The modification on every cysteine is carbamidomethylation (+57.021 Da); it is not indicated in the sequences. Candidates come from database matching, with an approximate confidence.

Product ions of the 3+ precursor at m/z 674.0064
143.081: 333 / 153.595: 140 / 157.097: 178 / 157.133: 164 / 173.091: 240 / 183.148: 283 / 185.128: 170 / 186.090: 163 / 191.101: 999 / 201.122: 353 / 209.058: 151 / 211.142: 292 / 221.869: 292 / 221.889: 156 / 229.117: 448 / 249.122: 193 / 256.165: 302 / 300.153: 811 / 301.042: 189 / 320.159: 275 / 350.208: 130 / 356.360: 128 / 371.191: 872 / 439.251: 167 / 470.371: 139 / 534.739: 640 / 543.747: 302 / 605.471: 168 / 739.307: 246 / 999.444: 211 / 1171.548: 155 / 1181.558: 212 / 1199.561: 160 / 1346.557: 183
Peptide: AALDLPPEYDHFLSLFTA 0.60 / anything else 0.40
Peak assignments:
* 143.081 = b(2)
* 173.091 = y(2)-H2O
* 191.101 = y(2)
* 256.165 = b(3)
* 300.153 = int ALD
* 320.159 = y(3)-H2O
* 371.191 = b(4)
* 439.251 = int LDLP
* 739.307 = int PPEYDH

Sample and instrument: Source species: Nitrospira moscoviensis. Digestion of the proteins employed trypsin. The peptides were measured on Q Exactive.